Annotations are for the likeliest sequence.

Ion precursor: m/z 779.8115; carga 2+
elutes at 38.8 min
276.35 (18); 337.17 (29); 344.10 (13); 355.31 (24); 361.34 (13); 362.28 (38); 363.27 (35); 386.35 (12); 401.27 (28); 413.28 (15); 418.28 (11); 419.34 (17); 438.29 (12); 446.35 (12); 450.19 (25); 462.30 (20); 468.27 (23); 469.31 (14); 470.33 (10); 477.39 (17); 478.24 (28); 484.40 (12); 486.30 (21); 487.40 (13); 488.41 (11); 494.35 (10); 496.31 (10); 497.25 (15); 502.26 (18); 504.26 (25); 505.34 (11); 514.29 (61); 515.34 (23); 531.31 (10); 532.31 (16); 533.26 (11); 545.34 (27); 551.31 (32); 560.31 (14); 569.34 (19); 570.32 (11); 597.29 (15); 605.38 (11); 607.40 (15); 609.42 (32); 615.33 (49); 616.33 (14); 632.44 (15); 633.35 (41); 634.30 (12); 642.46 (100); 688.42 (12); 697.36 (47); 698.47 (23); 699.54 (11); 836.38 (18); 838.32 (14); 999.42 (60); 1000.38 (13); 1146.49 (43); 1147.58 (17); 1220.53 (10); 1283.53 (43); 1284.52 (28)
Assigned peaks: y4 = 478.24, y5 = 607.40, y6 2+ = 361.34, y7 = 836.38, y8 = 999.42, y9 = 1146.49, y10 = 1283.53, b3 = 413.28, b4 = 560.31, b6 = 838.32, a4 or b8-H2O 2+ = 532.31, y10-H2O 2+ or b10-H2O 2+ = 633.35, y10 2+ or b10 2+ = 642.46, y8 13C = 1000.38, y9 13C = 1147.58, y10 13C = 1284.52
Proposed peptides: {"M(ox)QHFYDNESDEK": 0.99}
PTMs: oxidation on M1
Chemical formula: C65H91N17O26S
Protein's organism: Bdellovibrio bacteriovorus
Order not fixed by the main ion series: M1-Q2, S9-K12

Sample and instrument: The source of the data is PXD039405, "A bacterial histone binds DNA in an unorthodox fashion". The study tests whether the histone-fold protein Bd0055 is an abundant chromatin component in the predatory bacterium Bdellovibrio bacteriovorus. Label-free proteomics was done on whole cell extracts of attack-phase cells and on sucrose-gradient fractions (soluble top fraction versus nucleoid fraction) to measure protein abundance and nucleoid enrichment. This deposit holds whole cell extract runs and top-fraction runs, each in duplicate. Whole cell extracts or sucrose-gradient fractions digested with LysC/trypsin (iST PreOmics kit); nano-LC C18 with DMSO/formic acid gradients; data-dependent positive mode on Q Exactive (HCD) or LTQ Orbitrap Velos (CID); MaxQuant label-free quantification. Experimental condition: organism: Bdellovibrio bacteriovorus; material: cells; extract: sucrose gradient top fraction (soluble cytosolic proteins); method: LTQ Orbitrap Velos, CID, 120 min stepped gradient. The digesting enzyme was trypsin. Method used for fragmentation: CID. Fragments were measured at unit resolution, so match them within 0.5 m/z.